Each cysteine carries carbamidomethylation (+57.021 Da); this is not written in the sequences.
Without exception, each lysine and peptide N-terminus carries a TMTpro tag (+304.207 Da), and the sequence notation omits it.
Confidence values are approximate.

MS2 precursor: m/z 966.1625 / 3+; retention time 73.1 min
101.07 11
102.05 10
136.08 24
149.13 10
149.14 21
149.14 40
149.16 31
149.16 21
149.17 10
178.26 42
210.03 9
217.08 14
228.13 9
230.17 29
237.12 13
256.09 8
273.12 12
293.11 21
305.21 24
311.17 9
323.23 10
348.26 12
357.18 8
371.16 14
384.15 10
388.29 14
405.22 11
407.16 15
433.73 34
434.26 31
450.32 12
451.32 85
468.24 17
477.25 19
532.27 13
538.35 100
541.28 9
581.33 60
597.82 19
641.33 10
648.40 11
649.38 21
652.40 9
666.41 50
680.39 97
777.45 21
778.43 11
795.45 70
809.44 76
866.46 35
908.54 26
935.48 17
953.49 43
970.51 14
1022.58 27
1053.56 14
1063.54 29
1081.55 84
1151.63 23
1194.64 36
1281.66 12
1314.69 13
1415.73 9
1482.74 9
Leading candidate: EFVEGSQISEATYENLEQSK
Confidence: 0.99
Competing matches: -
PTMs: only the fixed ones
Chemical formula: C114[13C]14H200N26[15N]4O45
Theoretical neutral mass: 2895.4635 Da
Precursor error: +0.8 ppm
Intensity explained: 71%
Backbone bonds with an ion: 18 of 19
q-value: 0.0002
Taxon: Mus musculus
Residues the ladder does not order: E10-A11
Fragment assignments: 538.35 y(2), 680.39 b(3), 451.32 y(1), 1081.55 b(7), 809.44 b(4), 795.45 y(4), 581.33 b(2), 666.41 y(3), 953.49 b(6), 1194.64 b(8), 866.46 b(5), 434.26 b(1), 1063.54 b(7)-18, 1022.58 y(6), 908.54 y(5), 136.08 immonium Y, 305.21 intact tag, 1151.63 y(7), 649.38 y(3)-17, 777.45 y(4)-18, 293.11 internal YE, 935.48 b(6)-18, 407.16 internal YEN, 1053.56 a(7), 217.08 internal SE, 1314.69 y(8), 273.12 internal GSQ, 1281.66 b(9), 648.40 y(3)-18, 778.43 y(4)-17, 101.07 immonium Q, 102.05 immonium E, 1415.73 y(9), 652.40 a(3), 228.13 internal NL, 357.18 internal ENL

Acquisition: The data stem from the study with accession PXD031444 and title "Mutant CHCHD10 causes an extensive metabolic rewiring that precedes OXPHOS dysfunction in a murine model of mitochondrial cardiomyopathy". Material from Mus musculus was analysed. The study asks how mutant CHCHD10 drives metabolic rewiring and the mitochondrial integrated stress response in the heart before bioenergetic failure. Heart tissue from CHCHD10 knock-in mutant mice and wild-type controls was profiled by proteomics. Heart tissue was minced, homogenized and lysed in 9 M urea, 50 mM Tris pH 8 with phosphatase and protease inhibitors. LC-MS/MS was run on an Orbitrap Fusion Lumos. Experimental condition: material: heart. The digestion used trypsin. For these measurements the instrument was Orbitrap Fusion Lumos and fragmentation was done by HCD.